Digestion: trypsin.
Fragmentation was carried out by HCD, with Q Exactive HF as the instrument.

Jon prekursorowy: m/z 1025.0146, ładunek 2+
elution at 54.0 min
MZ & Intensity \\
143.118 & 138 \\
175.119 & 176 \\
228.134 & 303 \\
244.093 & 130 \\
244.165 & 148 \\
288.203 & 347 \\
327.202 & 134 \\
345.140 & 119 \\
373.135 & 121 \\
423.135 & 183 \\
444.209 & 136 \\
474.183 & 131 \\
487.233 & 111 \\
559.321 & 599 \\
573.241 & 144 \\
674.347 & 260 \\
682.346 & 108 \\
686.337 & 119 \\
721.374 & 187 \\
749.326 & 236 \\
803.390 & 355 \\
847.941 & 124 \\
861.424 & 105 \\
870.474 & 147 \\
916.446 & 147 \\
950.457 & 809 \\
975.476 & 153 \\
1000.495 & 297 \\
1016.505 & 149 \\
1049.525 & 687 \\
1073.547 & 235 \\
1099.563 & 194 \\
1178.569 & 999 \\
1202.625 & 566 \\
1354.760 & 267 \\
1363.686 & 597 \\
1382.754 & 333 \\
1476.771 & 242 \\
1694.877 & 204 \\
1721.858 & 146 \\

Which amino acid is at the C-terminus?
R, that is, arginine.

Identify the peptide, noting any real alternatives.
VTQDELK[+57.0215]EVFEDAAEIR
Match probability: 0.90
Could also be: none in contention

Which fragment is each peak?
1178.569 -> y10; 950.457 -> y8; 1049.525 -> y9; 559.321 -> y5; 1363.686 -> y11; 803.390 -> y7; 288.203 -> y2; 1000.495 -> b8; 674.347 -> y6; 1476.771 -> y12; 1099.563 -> b9; 175.119 -> y1; 975.476 -> y16(2+); 1016.505 -> prec-NH3(2+); 916.446 -> y15-NH3(2+); 444.209 -> b4; 474.183 -> internal TQDE; 244.093 -> internal QD; 373.135 -> internal QDE; 345.140 -> internal TQD; 686.337 -> b6; 682.346 -> y11(2+)